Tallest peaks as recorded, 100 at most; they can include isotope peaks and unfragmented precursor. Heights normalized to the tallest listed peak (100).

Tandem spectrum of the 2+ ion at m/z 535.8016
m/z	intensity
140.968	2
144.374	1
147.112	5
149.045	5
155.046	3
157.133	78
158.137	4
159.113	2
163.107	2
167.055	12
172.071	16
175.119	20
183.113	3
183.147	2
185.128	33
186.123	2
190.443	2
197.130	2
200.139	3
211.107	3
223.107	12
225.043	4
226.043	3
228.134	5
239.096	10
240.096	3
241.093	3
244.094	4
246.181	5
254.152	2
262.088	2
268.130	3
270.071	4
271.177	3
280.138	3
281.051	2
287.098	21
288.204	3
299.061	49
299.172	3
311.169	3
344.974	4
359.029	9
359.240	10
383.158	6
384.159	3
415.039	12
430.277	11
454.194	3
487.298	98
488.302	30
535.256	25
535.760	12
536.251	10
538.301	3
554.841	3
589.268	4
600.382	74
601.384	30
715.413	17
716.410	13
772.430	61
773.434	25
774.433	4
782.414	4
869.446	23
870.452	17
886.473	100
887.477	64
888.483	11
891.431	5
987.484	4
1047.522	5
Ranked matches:
- ALNGDIGAALR	very high
Mods: none
Monoisotopic mass: 1069.5880 Da
Backbone bonds with an ion: 9 of 10
From protein: HTH OST-type domain-containing protein (MMINT_00950, R9T443)
Protein positions: 196-206
Peptide ends: one end was not made by the enzyme
Order not shown by the fragments: A1-L2
Fragment annotation: a2 157.133, a2 13C 158.137, NG internal 172.071, y1 175.119, b2 185.128, LN-28 internal 200.139, LN internal 228.134, a3 271.177, NGD internal 287.098, y2 288.204, b3 299.172, y3 359.240, y4 430.277, b5-17 454.194, y5 487.298, y5 13C 488.302, y6 600.382, y6 13C 601.384, y7 715.413, y7 13C 716.410, y8 772.430, y8 13C 773.434, y8 13C2 774.433, y9-17 869.446, y9-17 13C 870.452, y9 886.473, y9 13C 887.477, y9 13C2 888.483

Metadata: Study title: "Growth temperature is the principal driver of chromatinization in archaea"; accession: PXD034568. Sample details: organism: Methanomassiliicoccus luminyensis; strain: DSM 25720; material: cells; extract: whole cell extract; time: 10 days growth. The proteins had been digested by trypsin. The instrument in this experiment was Q Exactive; ions were fragmented by HCD.